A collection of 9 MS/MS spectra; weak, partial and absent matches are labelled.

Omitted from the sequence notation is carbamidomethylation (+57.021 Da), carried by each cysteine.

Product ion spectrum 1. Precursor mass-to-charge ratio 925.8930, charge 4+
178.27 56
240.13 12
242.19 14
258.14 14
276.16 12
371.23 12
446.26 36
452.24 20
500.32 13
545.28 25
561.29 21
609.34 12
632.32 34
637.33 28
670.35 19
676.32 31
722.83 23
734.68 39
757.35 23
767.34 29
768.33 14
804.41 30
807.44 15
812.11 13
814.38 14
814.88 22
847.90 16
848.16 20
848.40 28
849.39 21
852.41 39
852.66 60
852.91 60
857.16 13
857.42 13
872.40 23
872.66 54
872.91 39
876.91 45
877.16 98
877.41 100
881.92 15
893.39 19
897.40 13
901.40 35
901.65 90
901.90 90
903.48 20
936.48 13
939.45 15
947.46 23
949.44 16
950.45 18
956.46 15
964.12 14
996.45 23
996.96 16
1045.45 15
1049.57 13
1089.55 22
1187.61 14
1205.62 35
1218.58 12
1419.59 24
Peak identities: y2 +EK at 276.16 | y4 +GL at 446.26 | y5 +D at 561.29 | y6 +D at 676.32 | y7 +K at 804.41 | y8 +V at 903.48 | y8 2+ at 452.24 | y10 +GE at 1089.55 | y10 2+ at 545.28 | y11 +E at 1218.58 | b2 +LK at 242.19 | b3 +E at 371.23 | b5 +EH at 637.33 | b7 +GI at 807.44 | b8 +E at 936.48 | b9 +L at 1049.57 | b17 2+ at 1045.45 | y2-H2O at 258.14 | y14-H3PO4 2+ at 757.35 | y15-H3PO4 2+ at 814.38 | b11-H3PO4 at 1205.62 | b15-H3PO4 2+ at 881.92 | b17-H3PO4 2+ at 996.45 | a5 at 609.34 | precursor-H3PO4 4+ at 901.40 | y15-H3PO4 2+ isotope at 814.88 | precursor-H3PO4 4+ isotope at 901.65 | precursor-H3PO4 4+ 2nd isotope at 901.90 | b17-H3PO4 2+ isotope at 996.96
Sequence: LKEEHGIELSS(ph)PRHS(ph)DNPS(ph)EEGEVKDDGLEK - 55%; LKEEHGIELS(ph)S(ph)PRHSDNPS(ph)EEGEVKDDGLEK - 30%; LKEEHGIELS(ph)SPRHS(ph)DNPS(ph)EEGEVKDDGLEK - 10%
Precursor neutral mass: 3699.543 Da

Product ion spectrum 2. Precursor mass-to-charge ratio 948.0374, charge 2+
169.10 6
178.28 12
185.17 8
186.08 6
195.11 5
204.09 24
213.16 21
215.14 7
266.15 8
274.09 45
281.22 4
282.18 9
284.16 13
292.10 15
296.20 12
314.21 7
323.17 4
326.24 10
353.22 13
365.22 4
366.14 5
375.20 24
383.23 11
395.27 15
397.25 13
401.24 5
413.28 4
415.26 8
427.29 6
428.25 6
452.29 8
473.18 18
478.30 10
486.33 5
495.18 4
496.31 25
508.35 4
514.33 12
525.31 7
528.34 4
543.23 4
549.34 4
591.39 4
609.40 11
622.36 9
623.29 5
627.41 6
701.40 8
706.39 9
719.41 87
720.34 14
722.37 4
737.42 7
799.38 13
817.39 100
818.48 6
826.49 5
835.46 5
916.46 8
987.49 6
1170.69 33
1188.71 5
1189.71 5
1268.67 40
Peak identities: y5 at 623.29 | y6 +P at 720.34 | y7 +P at 817.39 | y8 +V at 916.46 | y9 +A at 987.49 | y12 +PAL at 1268.67 | b2 +IV at 213.16 | b3 +L at 326.24 | b4 +T at 427.29 | b5 +S at 514.33 | b6 +L at 627.41 | y4-H3PO4 at 428.25 | y5-H3PO4 at 525.31 | y6-H3PO4 at 622.36 | y7-H3PO4 at 719.41 | y7-H2O at 799.38 | y8-H3PO4 at 818.48 | y12-H3PO4 at 1170.69 | b5-H2O at 496.31 | b6-H2O at 609.40 | a2 at 185.17 | a5 at 486.33 | internal-PA at 169.10 | internal-PP at 195.11 | internal-LT at 215.14 | internal-LPA at 282.18 | internal-VLT-H2O at 296.20 | internal-VLT at 314.21 | internal-PALA at 353.22 | internal-AVPP at 365.22 | internal-LPAL at 395.27 | internal-VLTS at 401.24 | internal-LTSL at 415.26 | internal-PALAV at 452.29 | internal-PPPT(ph) at 473.18 | internal-PALAVP at 549.34
Sequence: IVLTSLPALAVPPPT(ph)PTK - 50%; IVLTSLPALAVPPPTPT(ph)K - 45%
Precursor neutral mass: 1894.060 Da

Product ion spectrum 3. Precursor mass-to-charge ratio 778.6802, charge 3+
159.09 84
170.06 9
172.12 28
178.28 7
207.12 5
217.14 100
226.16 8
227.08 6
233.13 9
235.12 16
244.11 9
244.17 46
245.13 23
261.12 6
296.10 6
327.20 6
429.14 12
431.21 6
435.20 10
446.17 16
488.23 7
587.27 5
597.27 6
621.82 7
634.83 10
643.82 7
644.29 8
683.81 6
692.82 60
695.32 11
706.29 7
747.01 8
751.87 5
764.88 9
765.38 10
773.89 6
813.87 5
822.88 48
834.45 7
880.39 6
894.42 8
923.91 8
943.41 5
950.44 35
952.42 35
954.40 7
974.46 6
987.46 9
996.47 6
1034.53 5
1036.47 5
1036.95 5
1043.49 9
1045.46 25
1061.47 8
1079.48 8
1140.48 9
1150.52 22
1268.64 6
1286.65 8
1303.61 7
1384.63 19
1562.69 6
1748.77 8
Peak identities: y2 +PK at 244.17 | y5 +ATT(ph) at 597.27 | y9 at 1079.48 | y10 +A at 1150.52 | y11 2+ +H at 644.29 | y14 2+ +PYP at 822.88 | y15 2+ +D at 880.39 | y16 2+ +S at 923.91 | y17 2+ +G at 952.42 | y18 2+ +W at 1045.46 | b2 +ML at 245.13 | b3 +W at 431.21 | b4 +G at 488.23 | y2-H2O at 226.16 | y3-H3PO4 at 327.20 | y9-H2O at 1061.47 | y12-H3PO4 at 1286.65 | y14-H3PO4 2+ at 773.89 | y14-H2O 2+ at 813.87 | y17-H2O 2+ at 943.41 | y18-H3PO4 2+ at 996.47 | a2 at 217.14 | internal-PH-CO at 207.12 | internal-PY-CO at 233.13 | internal-PH at 235.12 | internal-WG at 244.11 | internal-PY at 261.12 | internal-PHAE at 435.20 | internal-WGSD at 446.17 | internal-PYPHAE at 695.32 | Imm-W at 159.09
Sequence: MLWGSDPYPHAEPQQATT(ph)PK - 95%; MLWGSDPYPHAEPQQAT(ph)TPK - 5%
Formula: C101H149N26O34PS | Precursor neutral mass: 2333.019 Da

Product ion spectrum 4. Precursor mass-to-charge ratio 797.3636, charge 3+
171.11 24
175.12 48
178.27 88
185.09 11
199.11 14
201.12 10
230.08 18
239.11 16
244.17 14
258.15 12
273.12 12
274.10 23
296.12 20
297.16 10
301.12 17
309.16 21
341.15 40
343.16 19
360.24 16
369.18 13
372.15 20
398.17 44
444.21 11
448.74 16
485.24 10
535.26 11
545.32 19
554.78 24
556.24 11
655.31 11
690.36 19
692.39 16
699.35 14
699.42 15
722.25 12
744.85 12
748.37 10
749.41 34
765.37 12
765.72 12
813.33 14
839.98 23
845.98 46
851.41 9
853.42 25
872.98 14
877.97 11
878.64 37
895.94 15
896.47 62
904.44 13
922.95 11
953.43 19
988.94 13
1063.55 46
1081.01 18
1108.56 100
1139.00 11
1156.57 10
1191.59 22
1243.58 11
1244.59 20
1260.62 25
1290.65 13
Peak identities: y1 +R at 175.12 | y5 at 545.32 | y6 +F at 692.39 | y7 +G at 749.41 | y8 +F at 896.47 | y8 2+ at 448.74 | y10 +PD at 1108.56 | y10 2+ at 554.78 | y17 2+ at 953.43 | y18 2+ +A at 988.94 | y22 2+ at 1139.00 | b2 +IG at 171.11 | b4 +GD at 343.16 | b6 +AA at 485.24 | y11-H3PO4 at 1191.59 | y17-H3PO4 2+ at 904.44 | internal-GGD at 230.08 | internal-GGDA at 301.12
Sequence: IGGDAATTVNNST(ph)PDFGFGGQKR - 75%; IGGDAATTVNNS(ph)TPDFGFGGQKR - 15%; IGGDAATT(ph)VNNSTPDFGFGGQKR - 5%
Precursor neutral mass: 2389.069 Da

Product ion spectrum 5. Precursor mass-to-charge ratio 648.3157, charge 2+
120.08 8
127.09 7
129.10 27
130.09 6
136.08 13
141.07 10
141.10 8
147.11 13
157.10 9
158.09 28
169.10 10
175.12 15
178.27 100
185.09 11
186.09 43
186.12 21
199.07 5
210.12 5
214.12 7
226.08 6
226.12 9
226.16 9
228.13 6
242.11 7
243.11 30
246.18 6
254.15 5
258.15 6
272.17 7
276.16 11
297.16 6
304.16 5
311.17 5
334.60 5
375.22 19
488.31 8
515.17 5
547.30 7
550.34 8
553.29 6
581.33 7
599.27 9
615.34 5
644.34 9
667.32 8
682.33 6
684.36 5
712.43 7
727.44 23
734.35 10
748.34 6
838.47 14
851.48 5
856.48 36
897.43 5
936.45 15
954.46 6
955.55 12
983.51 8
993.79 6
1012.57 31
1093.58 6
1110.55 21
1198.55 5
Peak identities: y1 +K at 147.11 | y2 +E at 276.16 | y3 +V at 375.22 | y4 +I at 488.31 | y8 at 954.46 | y10 +GV at 1110.55 | b2 +NA at 186.09 | b3 +G at 243.11 | y1-H2O at 129.10 | y1-NH3 at 130.09 | y2-H2O at 258.15 | y7-H3PO4 at 727.44 | y8-H3PO4 at 856.48 | y8-H2O at 936.45 | y9-H3PO4 at 955.55 | y10-H3PO4 at 1012.57 | b3-NH3 at 226.08 | a2 at 158.09 | internal-AGV at 228.13
Sequence: NAGVEGS(ph)LIVEK - 99%
Formula: C52H91N14O22P | Precursor neutral mass: 1294.617 Da

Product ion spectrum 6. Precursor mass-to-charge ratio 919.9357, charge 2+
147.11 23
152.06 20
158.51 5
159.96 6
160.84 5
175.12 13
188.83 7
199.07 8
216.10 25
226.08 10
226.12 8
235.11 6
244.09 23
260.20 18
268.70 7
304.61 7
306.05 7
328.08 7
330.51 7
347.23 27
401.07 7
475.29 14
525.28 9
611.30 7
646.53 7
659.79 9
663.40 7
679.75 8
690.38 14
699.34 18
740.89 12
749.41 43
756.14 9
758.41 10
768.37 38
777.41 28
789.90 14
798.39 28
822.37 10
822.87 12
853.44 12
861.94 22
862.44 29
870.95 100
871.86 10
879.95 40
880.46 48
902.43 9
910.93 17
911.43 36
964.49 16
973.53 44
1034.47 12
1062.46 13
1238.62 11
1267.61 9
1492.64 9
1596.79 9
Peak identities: y1 +K at 147.11 | y2 +L at 260.20 | y3 +S at 347.23 | y4 +Q at 475.29 | y6 +SQ at 690.38 | y7 +S at 777.41 | y9 +PV at 973.53 | y14 2+ at 798.39 | b2 +NE at 244.09 | b6 at 699.34 | b9 +S(ph)PV at 1062.46 | b13 at 1492.64 | y14-H3PO4 2+ at 749.41 | b2-H2O at 226.08 | b7-H3PO4 at 768.37 | b9-H3PO4 at 964.49 | a2 at 216.10 | a9 at 1034.47 | precursor-H3PO4 2+ at 870.95 | precursor-H2O 2+ at 910.93 | precursor-NH3 2+ at 911.43
Sequence: NEPTTRS(ph)PVSSQQSLK - 98%
Formula: C72H124N23O31P | Precursor neutral mass: 1837.857 Da

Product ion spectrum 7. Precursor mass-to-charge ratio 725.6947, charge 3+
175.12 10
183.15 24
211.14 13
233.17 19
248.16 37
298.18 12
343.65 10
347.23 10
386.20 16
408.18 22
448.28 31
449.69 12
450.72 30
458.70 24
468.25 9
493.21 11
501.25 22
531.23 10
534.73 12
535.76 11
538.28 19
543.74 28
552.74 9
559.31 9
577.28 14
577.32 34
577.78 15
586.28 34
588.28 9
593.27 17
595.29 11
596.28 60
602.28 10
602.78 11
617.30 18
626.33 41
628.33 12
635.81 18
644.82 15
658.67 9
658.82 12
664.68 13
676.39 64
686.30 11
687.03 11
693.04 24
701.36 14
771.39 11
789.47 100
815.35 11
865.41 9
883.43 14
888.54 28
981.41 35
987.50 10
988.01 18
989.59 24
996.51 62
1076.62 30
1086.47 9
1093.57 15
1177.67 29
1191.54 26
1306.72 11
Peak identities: y2 +TK at 248.16 | y3 +V at 347.23 | y4 +T at 448.28 | y5 +E at 577.32 | y6 +V at 676.39 | y7 +L at 789.47 | y8 +V at 888.54 | y9 +T at 989.59 | y10 +S at 1076.62 | y11 +T at 1177.67 | y12 +E at 1306.72 | y5-H2O at 559.31 | b8-H3PO4 at 771.39 | b8-H3PO4 2+ at 386.20 | b9-H3PO4 2+ at 450.72 | b10-H3PO4 2+ at 501.25 | b12-H3PO4 2+ at 595.29 | b13-H3PO4 2+ at 644.82 | b14-H3PO4 2+ at 701.36 | precursor-H3PO4 3+ at 693.04
Sequence: LSGGHS(ph)LHETSTVLVETVTK - 55%; LS(ph)GGHSLHETSTVLVETVTK - 40%
Precursor neutral mass: 2174.062 Da

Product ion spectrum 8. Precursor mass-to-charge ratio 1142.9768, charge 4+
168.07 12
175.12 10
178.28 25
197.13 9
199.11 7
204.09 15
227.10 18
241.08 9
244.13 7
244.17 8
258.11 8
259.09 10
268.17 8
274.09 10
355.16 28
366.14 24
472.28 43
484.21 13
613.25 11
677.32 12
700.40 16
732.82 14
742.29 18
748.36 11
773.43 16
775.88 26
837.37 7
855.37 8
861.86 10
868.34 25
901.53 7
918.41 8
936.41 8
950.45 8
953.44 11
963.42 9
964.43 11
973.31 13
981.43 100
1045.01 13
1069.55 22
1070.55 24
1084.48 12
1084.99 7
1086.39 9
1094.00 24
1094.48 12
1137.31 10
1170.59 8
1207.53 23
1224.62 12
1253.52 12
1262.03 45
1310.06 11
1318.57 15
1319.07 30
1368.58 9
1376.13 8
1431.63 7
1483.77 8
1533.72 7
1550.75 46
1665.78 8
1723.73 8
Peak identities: nothing assigned
Sequence: unknown
Precursor neutral mass: 4567.878 Da

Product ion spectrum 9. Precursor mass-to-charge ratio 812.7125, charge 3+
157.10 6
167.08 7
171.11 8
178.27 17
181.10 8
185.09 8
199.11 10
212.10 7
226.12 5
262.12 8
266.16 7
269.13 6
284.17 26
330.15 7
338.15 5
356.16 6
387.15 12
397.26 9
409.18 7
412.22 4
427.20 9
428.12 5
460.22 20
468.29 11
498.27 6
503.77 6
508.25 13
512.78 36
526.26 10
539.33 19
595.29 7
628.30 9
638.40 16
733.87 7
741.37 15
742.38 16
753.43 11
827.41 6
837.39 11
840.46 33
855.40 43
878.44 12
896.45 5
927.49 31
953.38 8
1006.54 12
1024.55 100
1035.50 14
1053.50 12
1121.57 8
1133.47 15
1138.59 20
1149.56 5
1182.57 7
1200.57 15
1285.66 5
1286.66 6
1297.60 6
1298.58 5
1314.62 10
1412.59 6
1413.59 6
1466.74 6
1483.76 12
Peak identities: y2 +HK at 284.17 | y3 +L at 397.26 | y4 +A at 468.29 | y5 +A at 539.33 | y6 +V at 638.40 | y7 +D at 753.43 | y8 +S at 840.46 | y9 +S at 927.49 | y10 +P at 1024.55 | y10 2+ at 512.78 | y11 +N at 1138.59 | y12 +F at 1285.66 | y14 +PT at 1483.76 | y14 2+ at 742.38 | b3 +GGP at 212.10 | b4 +G at 269.13 | b5 +S at 356.16 | b6 +A at 427.20 | b7 +V at 526.26 | b10 +S(ph)PY at 953.38 | b14 at 1412.59 | y2-H2O at 266.16 | y8-NH3 2+ at 412.22 | y10-H2O at 1006.54 | y10-H2O 2+ at 503.77 | y11-NH3 at 1121.57 | y14-NH3 at 1466.74 | y14-NH3 2+ at 733.87 | b5-H2O at 338.15 | b6-H2O at 409.18 | b7-H2O at 508.25 | b8-H3PO4 at 595.29 | b10-H3PO4 at 855.40 | b12-H3PO4 at 1053.50 | b12-H2O at 1133.47 | b13-H3PO4 at 1200.57 | b14-H3PO4 at 1314.62 | a7 at 498.27 | internal-PS-CO at 157.10 | internal-PS-H2O at 167.08 | internal-AV at 171.11 | internal-PT-H2O at 181.10 | internal-PS at 185.09 | internal-PT at 199.11 | internal-FN at 262.12 | internal-PSSD at 387.15 | internal-S(ph)PY at 428.12 | internal-PTFN at 460.22 | y12 isotope at 1286.66 | b14 isotope at 1413.59
Sequence: GGPGSAVS(ph)PYPTFNPSSDVAALHK - 99%
Formula: C105H159N28O37P | Precursor neutral mass: 2435.116 Da

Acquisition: Organisms in this study: Saccharomyces cerevisiae and Homo sapiens. Cells lysed in guanidine HCl, reduced, alkylated with chloroacetamide, trypsin digested, C18 desalted, Fe(III)-IMAC phosphopeptide enrichment; EASY-nLC 1200 C18 nanoLC, Orbitrap Fusion Lumos DDA with HCD and Orbitrap MS2. Analysis was carried out on Orbitrap Fusion Lumos.